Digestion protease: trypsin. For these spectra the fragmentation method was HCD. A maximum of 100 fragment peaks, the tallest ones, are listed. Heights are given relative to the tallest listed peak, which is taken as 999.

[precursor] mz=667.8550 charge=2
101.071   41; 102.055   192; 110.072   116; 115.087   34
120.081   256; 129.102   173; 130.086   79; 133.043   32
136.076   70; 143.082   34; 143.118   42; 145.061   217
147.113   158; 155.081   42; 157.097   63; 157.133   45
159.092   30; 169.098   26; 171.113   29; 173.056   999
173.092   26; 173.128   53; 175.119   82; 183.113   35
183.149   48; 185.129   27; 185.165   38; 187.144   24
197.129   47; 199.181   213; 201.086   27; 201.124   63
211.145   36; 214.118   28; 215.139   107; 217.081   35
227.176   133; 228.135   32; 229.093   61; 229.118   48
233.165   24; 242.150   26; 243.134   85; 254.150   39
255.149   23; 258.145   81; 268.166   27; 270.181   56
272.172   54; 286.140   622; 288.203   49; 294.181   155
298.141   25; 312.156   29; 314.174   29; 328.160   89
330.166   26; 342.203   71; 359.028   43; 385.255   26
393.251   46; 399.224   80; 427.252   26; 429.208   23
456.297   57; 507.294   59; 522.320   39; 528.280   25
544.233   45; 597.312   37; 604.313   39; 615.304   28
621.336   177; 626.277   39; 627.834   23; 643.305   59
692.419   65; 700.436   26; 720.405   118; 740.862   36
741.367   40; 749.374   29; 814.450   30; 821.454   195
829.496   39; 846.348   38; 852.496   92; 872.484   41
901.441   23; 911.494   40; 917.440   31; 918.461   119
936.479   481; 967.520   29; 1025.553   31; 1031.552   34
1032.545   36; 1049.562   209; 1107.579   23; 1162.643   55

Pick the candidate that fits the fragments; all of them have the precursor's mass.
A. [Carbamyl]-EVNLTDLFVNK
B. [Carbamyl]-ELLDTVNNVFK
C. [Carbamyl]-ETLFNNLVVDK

(B)
Number of matched b and y ions: 4 for A, 14 for B and 3 for C.

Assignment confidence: 99%
Assigned peaks:
102.055,imm(E)
120.081,imm(F)
129.102,y1-H2O
130.086,y1-NH3
145.061,a1
147.113,y1
173.056,b1
173.128,TV-CO internal
183.113,TV-H2O internal
199.181,LL-CO internal
201.124,TV internal
214.118,VN internal
217.081,DT internal
227.176,LL internal
229.093,NN internal
229.118,LD internal
258.145,a2
286.140,b2
294.181,y2
312.156,LDT-H2O internal
328.160,VNN internal
330.166,LDT internal
342.203,LLD internal
393.251,y3
399.224,b3
429.208,TVNN internal
507.294,y4
604.313,y5-NH3
615.304,b5
621.336,y5
720.405,y6
821.454,y7
918.461,y8-H2O
936.479,y8
1031.552,y9-H2O
1032.545,y9-NH3
1049.562,y9
1162.643,y10